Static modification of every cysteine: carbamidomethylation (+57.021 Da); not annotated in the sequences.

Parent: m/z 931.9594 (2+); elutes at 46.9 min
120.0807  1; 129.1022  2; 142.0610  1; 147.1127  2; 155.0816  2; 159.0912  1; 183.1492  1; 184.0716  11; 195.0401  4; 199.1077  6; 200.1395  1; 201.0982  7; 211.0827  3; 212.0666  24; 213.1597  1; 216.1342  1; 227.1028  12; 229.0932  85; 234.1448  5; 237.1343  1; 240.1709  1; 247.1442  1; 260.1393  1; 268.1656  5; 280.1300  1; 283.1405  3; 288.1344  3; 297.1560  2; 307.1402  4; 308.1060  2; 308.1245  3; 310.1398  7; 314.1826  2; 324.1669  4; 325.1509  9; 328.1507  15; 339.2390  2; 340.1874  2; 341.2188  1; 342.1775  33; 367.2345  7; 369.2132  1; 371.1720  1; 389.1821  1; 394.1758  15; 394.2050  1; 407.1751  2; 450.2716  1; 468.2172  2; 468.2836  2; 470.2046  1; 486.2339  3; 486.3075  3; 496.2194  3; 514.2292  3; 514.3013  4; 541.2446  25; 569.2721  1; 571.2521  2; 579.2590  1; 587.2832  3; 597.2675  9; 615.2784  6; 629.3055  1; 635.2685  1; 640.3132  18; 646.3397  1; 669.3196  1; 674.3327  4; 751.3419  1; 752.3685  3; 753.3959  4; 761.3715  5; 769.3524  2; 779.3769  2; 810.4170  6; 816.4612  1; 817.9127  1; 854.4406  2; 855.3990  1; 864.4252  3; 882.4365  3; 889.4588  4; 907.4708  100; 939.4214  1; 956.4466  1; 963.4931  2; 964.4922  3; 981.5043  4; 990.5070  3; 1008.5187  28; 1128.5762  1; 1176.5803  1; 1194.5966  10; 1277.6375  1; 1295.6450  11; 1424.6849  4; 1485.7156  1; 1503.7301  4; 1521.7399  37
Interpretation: NNLPETWTPGIVFCSK (prob. 0.99)
Modifications: only the fixed ones
Calculated mass: 1861.9033 Da
Precursor mass error: +0.5 ppm
Bond coverage: 14 of 15
Residues the ladder does not order: none
Peak identities:
120.0807: imm(F)
129.1022: y1-H2O
147.1127: y1
155.0816: int. PG
159.0912: imm(W)
199.1077: int. TP
201.0982: a2
211.0827: b2-H2O
212.0666: b2-NH3
213.1597: int. IV
216.1342: y2-H2O
227.1028: int. PE
229.0932: b2
234.1448: y2
247.1442: int. VF
260.1393: int. TW-CO
268.1656: int. PGI
288.1344: int. TW
308.1060: int. FC
310.1398: int. PET-H2O
314.1826: a3
324.1669: b3-H2O
325.1509: b3-NH3
328.1507: int. PET
340.1874: int. LPE
342.1775: b3
367.2345: int. PGIV
369.2132: int. TPGI
371.1720: int. TWT-H2O
389.1821: int. TWT
394.1758: y3
407.1751: int. VFC
486.2339: int. TWTP
514.2292: int. PETW
514.3013: int. PGIVF
541.2446: y4
615.2784: int. PETWT
640.3132: y5
669.3196: b6
674.3327: int. PGIVFC
752.3685: y13-H2O++
753.3959: y6
761.3715: y13++
810.4170: y7
817.9127: y14++
855.3990: b7
889.4588: y8-H2O
907.4708: y8
939.4214: b8-NH3
956.4466: b8
990.5070: y9-H2O
1008.5187: y9
1176.5803: y10-H2O
1194.5966: y10
1277.6375: y11-H2O
1295.6450: y11
1424.6849: y12
1503.7301: y13-H2O
1521.7399: y13

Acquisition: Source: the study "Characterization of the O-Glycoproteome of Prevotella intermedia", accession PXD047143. Taxon: Prevotella intermedia ATCC 25611 = DSM 20706. Sample conditions: strain: ATCC 25611. The digestion used trypsin. Instrument used: Orbitrap Fusion Lumos.